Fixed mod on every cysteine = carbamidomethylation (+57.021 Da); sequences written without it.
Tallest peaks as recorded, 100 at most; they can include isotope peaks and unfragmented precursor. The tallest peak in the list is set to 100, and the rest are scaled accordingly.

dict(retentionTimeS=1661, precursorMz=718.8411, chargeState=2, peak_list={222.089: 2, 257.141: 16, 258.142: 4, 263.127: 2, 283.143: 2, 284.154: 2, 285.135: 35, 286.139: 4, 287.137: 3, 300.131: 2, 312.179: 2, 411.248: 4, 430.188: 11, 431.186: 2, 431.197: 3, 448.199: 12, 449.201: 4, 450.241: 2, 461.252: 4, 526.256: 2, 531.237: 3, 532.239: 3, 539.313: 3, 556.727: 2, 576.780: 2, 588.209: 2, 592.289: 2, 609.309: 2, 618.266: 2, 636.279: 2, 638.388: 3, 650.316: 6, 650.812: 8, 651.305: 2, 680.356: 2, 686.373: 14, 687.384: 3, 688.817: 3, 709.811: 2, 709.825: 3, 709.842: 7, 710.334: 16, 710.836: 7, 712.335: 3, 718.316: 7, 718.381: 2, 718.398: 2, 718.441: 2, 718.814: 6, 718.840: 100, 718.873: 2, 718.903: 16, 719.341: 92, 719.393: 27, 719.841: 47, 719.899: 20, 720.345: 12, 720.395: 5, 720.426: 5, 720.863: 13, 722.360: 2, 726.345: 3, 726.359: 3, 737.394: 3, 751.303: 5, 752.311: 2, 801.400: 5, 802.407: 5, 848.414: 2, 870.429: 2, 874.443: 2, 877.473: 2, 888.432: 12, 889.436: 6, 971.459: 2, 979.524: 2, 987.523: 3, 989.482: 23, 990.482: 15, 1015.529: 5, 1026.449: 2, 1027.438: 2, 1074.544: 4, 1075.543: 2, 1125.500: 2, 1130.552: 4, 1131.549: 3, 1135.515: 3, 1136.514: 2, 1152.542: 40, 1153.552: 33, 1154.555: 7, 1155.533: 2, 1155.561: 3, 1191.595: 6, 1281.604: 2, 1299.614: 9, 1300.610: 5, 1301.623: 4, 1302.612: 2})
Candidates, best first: {"HFYTSDFQVHR": "near certain, 99%"}
Monoisotopic mass: 1435.6633 Da
Intensity explained: 74%
Bonds covered: 9 of 10
Order not shown by the fragments: H10-R11
Matched peaks: a2 at 257.141 | b2 at 285.135 | b2 isotope at 286.139 | y2 at 312.179 | y3 at 411.248 | b3-H2O at 430.188 | b3 at 448.199 | b3 isotope at 449.201 | b4-H2O at 531.237 | y4 at 539.313 | y9 2+ at 576.780 | b5-H2O at 618.266 | b5 at 636.279 | y10 2+ at 650.316 | y10 2+ isotope at 650.812 | y5 at 686.373 | precursor-H2O 2+ at 709.842 | precursor-NH3 2+ at 710.334 | precursor-NH3 2+ isotope at 710.836 | precursor 2+ at 718.840 | precursor 2+ isotope at 719.341 | precursor 2+ 2nd isotope at 719.841 | precursor 2+ 3rd isotope at 720.345 | b6 at 751.303 | b6 isotope at 752.311 | y6 at 801.400 | y6 isotope at 802.407 | y7-H2O at 870.429 | y7 at 888.432 | y7 isotope at 889.436 | y8-H2O at 971.459 | y8 at 989.482 | y8 isotope at 990.482 | b8 at 1026.449 | b9 at 1125.500 | y9-NH3 at 1135.515 | y9-NH3 isotope at 1136.514 | y9 at 1152.542 | y9 isotope at 1153.552 | y9 2nd isotope at 1154.555 | y9 3rd isotope at 1155.561 | y10-H2O at 1281.604 | y10 at 1299.614 | y10 isotope at 1300.610 | y10 2nd isotope at 1301.623

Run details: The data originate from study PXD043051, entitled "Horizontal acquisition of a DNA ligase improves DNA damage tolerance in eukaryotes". Sample origin: Adineta vaga. Recorded for this sample: material: whole animal soluble protein extract. Protease used: trypsin. Analysis was carried out on timsTOF Pro.